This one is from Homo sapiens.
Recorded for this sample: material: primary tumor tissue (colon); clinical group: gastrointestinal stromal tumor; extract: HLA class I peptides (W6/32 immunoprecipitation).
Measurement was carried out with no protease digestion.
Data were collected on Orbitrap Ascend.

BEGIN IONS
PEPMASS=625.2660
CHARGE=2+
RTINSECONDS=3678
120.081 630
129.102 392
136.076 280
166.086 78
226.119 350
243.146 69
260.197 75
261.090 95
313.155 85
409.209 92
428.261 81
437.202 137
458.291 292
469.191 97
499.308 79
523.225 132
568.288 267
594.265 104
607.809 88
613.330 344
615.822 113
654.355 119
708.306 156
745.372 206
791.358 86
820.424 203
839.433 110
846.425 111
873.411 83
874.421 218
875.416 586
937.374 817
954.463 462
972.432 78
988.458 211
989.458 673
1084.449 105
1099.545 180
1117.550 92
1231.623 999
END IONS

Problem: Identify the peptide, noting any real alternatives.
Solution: HQEQANNDFF
Probability: 99%

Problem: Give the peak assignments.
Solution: 166.086 y1; 313.155 y2; 523.225 b4; 594.265 b5; 708.306 b6; 937.374 b8; 469.191 b8 2+; 1084.449 b9; 120.081 imm. F

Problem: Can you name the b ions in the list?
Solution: b4, b5, b6, b8 and b9.